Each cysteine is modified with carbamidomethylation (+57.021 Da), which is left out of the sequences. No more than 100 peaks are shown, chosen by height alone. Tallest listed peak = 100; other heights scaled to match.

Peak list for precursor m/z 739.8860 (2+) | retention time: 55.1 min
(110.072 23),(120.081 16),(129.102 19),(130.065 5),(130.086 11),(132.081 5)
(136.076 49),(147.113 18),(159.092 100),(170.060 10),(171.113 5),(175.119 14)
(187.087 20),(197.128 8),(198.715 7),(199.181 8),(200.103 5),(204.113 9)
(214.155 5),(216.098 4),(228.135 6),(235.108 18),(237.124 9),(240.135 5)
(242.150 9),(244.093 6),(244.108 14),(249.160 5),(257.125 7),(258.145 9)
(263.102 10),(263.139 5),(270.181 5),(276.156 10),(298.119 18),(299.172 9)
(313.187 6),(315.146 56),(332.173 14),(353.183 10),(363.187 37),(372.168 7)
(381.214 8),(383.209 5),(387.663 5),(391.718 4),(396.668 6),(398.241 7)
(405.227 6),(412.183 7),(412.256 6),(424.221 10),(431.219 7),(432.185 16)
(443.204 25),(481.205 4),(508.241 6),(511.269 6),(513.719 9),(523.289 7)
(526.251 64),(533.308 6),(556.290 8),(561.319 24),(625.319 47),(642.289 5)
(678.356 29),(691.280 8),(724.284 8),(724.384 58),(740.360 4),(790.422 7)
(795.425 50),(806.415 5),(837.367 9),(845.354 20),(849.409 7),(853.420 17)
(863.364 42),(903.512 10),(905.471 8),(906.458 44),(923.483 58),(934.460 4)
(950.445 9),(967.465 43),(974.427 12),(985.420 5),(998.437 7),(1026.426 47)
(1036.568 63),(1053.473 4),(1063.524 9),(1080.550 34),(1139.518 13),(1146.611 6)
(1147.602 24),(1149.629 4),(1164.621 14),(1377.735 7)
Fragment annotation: y1 +K (147.113) | y2 +E (276.156) | y3 +S (363.187) | y4 +Y (526.251) | y5 +V (625.319) | y6 +V (724.384) | y7 +A (795.425) | y8 +Q (923.483) | y9 +I (1036.568) | y10 +Q (1164.621) | b3 +AGW (315.146) | b4 +Q (443.204) | b5 +I (556.290) | y1-H2O (129.102) | y1-NH3 (130.086) | y2-H2O (258.145) | y4-H2O (508.241) | y8-H2O (905.471) | y8-NH3 (906.458) | y10-H2O (1146.611) | y10-NH3 (1147.602) | internal AV (171.113) | internal QA (200.103) | internal QI-CO (214.155) | internal QI (242.150) | internal GW (244.108) | internal VY (263.139) | internal AVV (270.181) | internal QAV (299.172) | internal IQA (313.187) | internal GWQ (372.168) | internal QAVV (398.241) | internal IQAV (412.256) | imm(Y) (136.076) | imm(W) (159.092)
Leading candidate: AGWQIQAVVYSEK
Confidence: 99%
Mods: none
Formula: C68H103N17O20
Calculated mass: 1477.7565 Da
Intensity explained: 54%
Bonds covered: 10 of 12
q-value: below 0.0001
Protein: Ribosome maturation factor RimP (rimP, A0A0B7GYX6)
Position in protein: 36-48
Stretches of unproven order: A1-W3

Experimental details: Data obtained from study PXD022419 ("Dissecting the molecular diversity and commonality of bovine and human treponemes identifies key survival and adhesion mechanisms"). Conditions of this sample: organism: Treponema phagedenis; material: cell pellet. The digestion used trypsin. Acquisition was done on Q Exactive.